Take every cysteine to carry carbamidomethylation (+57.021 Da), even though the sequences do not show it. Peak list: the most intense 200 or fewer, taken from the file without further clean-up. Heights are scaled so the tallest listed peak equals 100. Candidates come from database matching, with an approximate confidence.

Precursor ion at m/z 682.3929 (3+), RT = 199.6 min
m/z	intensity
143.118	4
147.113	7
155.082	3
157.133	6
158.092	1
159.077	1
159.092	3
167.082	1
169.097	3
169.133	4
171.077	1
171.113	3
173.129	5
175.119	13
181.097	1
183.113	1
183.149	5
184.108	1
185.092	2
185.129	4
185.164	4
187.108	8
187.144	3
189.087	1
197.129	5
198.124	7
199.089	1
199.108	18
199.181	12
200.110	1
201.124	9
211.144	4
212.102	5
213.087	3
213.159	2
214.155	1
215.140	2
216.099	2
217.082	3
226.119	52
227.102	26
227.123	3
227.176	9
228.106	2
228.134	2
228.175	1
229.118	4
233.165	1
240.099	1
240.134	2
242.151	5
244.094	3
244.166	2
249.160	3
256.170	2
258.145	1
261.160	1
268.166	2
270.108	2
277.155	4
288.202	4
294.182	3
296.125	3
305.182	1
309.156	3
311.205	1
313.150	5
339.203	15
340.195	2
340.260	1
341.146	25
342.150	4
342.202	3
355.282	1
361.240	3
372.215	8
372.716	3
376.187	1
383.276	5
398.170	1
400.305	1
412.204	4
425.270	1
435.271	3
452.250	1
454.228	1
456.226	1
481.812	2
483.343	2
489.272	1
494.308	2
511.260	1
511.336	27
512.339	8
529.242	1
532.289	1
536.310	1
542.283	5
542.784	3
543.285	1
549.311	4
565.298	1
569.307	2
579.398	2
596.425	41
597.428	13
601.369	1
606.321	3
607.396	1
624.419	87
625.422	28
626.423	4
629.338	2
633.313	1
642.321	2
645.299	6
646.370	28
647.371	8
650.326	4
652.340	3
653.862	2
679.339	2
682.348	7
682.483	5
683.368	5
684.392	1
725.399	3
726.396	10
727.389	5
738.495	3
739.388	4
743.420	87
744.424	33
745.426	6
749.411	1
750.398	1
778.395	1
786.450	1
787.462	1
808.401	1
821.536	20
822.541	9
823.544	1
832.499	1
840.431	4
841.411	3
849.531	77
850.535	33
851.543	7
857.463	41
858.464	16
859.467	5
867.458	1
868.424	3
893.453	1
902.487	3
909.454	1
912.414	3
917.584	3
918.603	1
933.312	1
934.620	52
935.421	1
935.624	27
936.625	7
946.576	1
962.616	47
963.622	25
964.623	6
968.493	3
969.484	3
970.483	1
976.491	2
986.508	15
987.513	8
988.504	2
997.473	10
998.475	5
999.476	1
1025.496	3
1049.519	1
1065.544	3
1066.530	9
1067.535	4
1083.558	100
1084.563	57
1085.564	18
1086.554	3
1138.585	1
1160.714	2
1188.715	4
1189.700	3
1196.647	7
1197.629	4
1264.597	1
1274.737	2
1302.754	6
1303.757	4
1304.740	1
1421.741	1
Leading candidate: RLIQIPQLPENPPNFLR (prob. 0.99)
Modified residues: none | Calculated monoisotopic mass: 2044.1582 Da | Share of listed intensity explained: 82% | Bond coverage: 14 of 16 | From protein: Huntingtin-interacting protein 1 (HIP1, O00291) | Protein's organism: Homo sapiens
Peak identities: 158.092 is y1-NH3+; 175.119 is y1+; 183.149 is internal IP-CO; 184.108 is internal NP-CO; 198.124 is internal PQ-CO; 199.108 is internal PE-CO; 199.181 is internal LI-CO; 200.110 is internal PE-CO isotope; 211.144 is internal IP; 212.102 is internal NP; 214.155 is internal IQ-CO; 216.099 is internal EN-CO; 226.119 is internal PQ; 227.102 is internal PE; 227.123 is internal PQ isotope; 227.176 is internal LI; 228.106 is internal PE isotope; 233.165 is internal FL-CO; 242.151 is internal IQ; 244.094 is internal EN; 256.170 is b4++; 261.160 is internal FL; 288.202 is y2+; 309.156 is internal NPP; 339.203 is internal QIP; 341.146 is internal PEN; 342.150 is internal PEN isotope; 355.282 is a3+; 361.240 is b6++; 372.215 is y6++; 372.716 is y6++ isotope; 383.276 is b3+; 425.270 is b7++; 435.271 is y3+; 454.228 is internal LPEN; 456.226 is internal PPNF; 481.812 is b8++; 483.343 is a4+; 494.308 is b4-NH3+; 511.336 is b4+; 512.339 is b4+ isotope; 532.289 is y4-NH3+; 542.283 is y9++; 542.784 is y9++ isotope; 543.285 is y9++ 2nd isotope; 549.311 is y4+; 565.298 is internal PQLPE; 569.307 is internal PPNFL; 596.425 is a5+; 597.428 is a5+ isotope; 607.396 is b5-NH3+; 624.419 is b5+; 625.422 is b5+ isotope; 626.423 is b5+ 2nd isotope; 629.338 is y5-NH3+; 646.370 is y5+; 647.371 is y5+ isotope; 679.339 is internal PQLPEN; 726.396 is y6-NH3+; 743.420 is y6+; 744.424 is y6+ isotope; 745.426 is y6+ 2nd isotope; 821.536 is a7+; 822.541 is a7+ isotope; 823.544 is a7+ 2nd isotope; 832.499 is b7-NH3+; 840.431 is y7-NH3+; 849.531 is b7+; 850.535 is b7+ isotope; 851.543 is b7+ 2nd isotope; 857.463 is y7+; 858.464 is y7+ isotope; 859.467 is y7+ 2nd isotope; 934.620 is a8+; 935.624 is a8+ isotope; 936.625 is a8+ 2nd isotope; 962.616 is b8+; 963.622 is b8+ isotope; 964.623 is b8+ 2nd isotope; 968.493 is y8-H2O+; 969.484 is y8-NH3+; 970.483 is y8-NH3+ isotope; 986.508 is y8+; 987.513 is y8+ isotope; 1065.544 is y9-H2O+; 1066.530 is y9-NH3+; 1067.535 is y9-NH3+ isotope; 1083.558 is y9+; 1084.563 is y9+ isotope; 1085.564 is y9+ 2nd isotope; 1160.714 is a10+; 1188.715 is b10+; 1196.647 is y10+; 1302.754 is b11+; 1303.757 is b11+ isotope

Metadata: Organism of origin: Homo sapiens. Experimental condition: material: cell line; strain: OVCAR5. Proteolysis was carried out with trypsin. Ion dissociation was performed by HCD.